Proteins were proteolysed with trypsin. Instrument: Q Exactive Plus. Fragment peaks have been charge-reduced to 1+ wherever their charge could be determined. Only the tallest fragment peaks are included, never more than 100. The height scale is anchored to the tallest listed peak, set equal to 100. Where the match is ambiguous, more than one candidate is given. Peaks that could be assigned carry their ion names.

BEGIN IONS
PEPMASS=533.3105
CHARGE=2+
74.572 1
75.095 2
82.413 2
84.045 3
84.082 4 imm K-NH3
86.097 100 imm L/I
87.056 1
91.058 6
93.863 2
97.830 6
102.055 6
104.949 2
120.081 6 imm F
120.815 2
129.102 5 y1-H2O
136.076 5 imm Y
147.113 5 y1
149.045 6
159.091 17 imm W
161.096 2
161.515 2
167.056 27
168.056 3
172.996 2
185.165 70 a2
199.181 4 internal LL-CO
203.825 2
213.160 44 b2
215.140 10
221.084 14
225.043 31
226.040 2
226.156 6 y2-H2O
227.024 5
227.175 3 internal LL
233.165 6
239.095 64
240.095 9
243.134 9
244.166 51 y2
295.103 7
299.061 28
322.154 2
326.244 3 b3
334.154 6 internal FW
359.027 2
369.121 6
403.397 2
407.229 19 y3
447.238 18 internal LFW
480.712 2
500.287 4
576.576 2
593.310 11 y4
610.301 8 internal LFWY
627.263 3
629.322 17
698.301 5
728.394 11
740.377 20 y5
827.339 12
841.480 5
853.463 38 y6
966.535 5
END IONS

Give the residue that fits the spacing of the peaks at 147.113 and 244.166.
The residue mass of proline (P) is 97.053, which matches the gap of 97.053.

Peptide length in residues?
Residue count: 8.

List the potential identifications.
VLLFWYPK
Confidence: confident

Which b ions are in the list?
b2 and b3.

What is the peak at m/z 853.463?
The peak at m/z 853.463 comes from y6, that is, the last 6 residues (LFWYPK), charge 1+.